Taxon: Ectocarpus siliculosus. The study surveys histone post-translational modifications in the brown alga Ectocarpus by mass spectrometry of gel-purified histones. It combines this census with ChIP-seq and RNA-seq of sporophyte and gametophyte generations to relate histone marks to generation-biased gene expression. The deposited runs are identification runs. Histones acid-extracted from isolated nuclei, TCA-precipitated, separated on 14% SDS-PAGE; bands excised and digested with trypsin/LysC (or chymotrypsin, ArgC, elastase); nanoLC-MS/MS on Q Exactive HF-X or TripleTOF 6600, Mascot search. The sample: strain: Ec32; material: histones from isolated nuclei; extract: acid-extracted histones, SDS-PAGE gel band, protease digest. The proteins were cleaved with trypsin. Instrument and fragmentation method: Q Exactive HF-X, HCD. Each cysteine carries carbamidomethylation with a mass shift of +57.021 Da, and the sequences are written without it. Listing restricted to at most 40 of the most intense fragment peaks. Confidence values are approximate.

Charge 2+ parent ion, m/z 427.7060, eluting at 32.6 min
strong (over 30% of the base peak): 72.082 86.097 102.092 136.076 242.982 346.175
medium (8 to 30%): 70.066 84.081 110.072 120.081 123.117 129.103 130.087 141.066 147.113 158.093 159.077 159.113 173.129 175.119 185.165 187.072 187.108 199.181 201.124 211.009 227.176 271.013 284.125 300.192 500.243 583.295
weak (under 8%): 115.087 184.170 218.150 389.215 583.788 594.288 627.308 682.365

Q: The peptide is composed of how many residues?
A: Its length is 7 residues.

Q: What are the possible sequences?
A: YPEFNGK
Reliability: 95%

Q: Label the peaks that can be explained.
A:
136.076	Imm-Y
346.175	y6^2
129.103	y1-H2O
70.066	Imm-P
147.113	y1
120.081	Imm-F
84.081	Imm-K-NH3
187.108	y2-NH3
130.087	y1-NH3
594.288	y5

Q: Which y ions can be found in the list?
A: y1, y5 and y6.